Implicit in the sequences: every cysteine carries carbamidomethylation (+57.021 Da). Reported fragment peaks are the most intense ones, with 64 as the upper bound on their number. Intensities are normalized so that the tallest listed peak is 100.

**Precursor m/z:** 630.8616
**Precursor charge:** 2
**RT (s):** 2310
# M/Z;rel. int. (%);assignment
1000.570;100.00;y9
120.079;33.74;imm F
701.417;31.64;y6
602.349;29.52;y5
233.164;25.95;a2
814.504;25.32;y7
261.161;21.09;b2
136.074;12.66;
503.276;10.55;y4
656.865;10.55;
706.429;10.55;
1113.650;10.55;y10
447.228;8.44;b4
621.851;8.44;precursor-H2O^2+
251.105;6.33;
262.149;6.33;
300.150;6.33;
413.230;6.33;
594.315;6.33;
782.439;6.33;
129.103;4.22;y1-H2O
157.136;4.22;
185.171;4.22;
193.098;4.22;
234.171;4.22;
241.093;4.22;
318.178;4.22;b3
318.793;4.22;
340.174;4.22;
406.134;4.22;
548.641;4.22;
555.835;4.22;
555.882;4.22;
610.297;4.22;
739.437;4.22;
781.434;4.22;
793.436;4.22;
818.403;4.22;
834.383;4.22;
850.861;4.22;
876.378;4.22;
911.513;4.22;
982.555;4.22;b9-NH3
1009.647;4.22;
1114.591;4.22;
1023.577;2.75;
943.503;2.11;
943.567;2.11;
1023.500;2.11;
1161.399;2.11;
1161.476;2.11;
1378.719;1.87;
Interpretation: FLGELVVQLDK
Estimated confidence: very high, 99%
Molecular formula: C59H97N13O17
Monoisotopic mass: 1259.7125 Da
Mass error: -3.1 ppm
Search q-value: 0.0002
Observed mass: 1259.709 Da

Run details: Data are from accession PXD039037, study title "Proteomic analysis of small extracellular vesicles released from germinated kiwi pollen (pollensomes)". In terms of species, the sample is from Actinidia chinensis. The sample: material: extracellular vesicles from pollen; treatment: germinated pollen; medium: germination medium (10% sucrose, boric acid, calcium nitrate). The protease here was trypsin. The measurements were made on TripleTOF 6600.